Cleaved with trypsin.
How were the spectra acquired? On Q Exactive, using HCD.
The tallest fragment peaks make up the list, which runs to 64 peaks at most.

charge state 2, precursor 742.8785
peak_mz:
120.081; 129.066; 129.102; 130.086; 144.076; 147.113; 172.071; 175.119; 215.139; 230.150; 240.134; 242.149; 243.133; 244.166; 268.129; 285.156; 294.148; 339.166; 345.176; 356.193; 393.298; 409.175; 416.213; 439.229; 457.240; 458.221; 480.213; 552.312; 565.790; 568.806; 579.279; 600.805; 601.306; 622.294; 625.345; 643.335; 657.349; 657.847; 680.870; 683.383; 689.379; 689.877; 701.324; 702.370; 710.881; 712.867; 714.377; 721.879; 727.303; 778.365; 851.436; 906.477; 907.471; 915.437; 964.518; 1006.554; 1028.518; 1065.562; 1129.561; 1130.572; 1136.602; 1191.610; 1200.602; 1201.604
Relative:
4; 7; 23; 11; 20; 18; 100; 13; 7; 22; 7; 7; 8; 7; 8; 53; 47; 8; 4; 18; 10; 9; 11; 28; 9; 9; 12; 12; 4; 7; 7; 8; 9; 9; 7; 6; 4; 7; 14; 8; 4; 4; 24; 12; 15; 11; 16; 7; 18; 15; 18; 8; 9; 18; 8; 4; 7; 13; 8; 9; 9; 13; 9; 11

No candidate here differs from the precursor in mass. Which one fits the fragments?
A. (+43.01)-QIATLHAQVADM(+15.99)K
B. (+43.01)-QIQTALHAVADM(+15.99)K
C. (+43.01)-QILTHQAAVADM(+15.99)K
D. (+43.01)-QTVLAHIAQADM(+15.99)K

A

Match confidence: 90%
Peak assignments:
| m/z | ion |
|---|---|
| 129.102 | y1-18 |
| 130.086 | y1-17 |
| 144.076 | a1 |
| 147.113 | y1 |
| 172.071 | b1 |
| 215.139 | TL internal |
| 230.150 | y2-64 |
| 268.129 | b2-17 |
| 285.156 | b2 |
| 294.148 | y2 |
| 339.166 | b3-17 |
| 345.176 | y3-64 |
| 356.193 | b3 |
| 409.175 | y3 |
| 416.213 | y4-64 |
| 439.229 | b4-18 |
| 457.240 | b4 |
| 458.221 | y8^2+ |
| 480.213 | y4 |
| 552.312 | b5-18 |
| 568.806 | y11-64^2+ |
| 579.279 | y5 |
| 600.805 | y11^2+ |
| 601.306 | y11^2+ 13C |
| 625.345 | y12-64^2+ |
| 657.349 | y12^2+ |
| 689.379 | b6-18 |
| 710.881 | precursor-64^2+ |
| 714.377 | y7-64 |
| 851.436 | y8-64 |
| 906.477 | b8 |
| 915.437 | y8 |
| 964.518 | y9-64 |
| 1028.518 | y9 |
| 1065.562 | y10-64 |
| 1129.561 | y10 |
| 1130.572 | y10 13C |
| 1136.602 | y11-64 |
| 1191.610 | b11 |
| 1200.602 | y11 |
| 1201.604 | y11 13C |